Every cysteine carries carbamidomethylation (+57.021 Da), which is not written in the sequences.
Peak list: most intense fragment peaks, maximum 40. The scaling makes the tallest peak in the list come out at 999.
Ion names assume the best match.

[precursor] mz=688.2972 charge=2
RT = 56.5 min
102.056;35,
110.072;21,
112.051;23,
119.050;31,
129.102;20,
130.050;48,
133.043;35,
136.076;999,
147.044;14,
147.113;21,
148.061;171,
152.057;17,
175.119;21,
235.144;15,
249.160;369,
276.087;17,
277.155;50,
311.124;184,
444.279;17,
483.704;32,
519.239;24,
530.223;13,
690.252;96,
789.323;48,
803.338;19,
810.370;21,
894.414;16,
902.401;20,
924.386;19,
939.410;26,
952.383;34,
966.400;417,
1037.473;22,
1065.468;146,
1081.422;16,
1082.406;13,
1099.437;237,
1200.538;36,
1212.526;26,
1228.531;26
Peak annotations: 148.06 [y1] | 311.12 [y2] | 810.37 [y6] | 939.41 [y7] | 1099.44 [y8] | 1212.53 [y9] | 277.16 [b2] | 966.40 [b7] | 483.70 [b7++] | 1065.47 [b8] | 1228.53 [b9] | 130.05 [y1-H2O] | 1081.42 [y8-H2O] | 1082.41 [y8-NH3] | 249.16 [a2] | 1037.47 [a8] | 1200.54 [a9] | 530.22 [int. ERED] | 102.06 [imm. E] | 133.04 [imm. C(cam)] | 136.08 [imm. Y]
What it could be: {"YICEREDVYE": "very strong"}
Mods: only the fixed ones; Explained intensity: 86%; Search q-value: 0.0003; Protein: Acyl carrier protein (ndab-2, Q20122); Residues: 136-145

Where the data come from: Species in the dataset: Caenorhabditis elegans and Homo sapiens. The proteins were cleaved with trypsin. Fragment spectra were generated by HCD and measured on Q Exactive HF.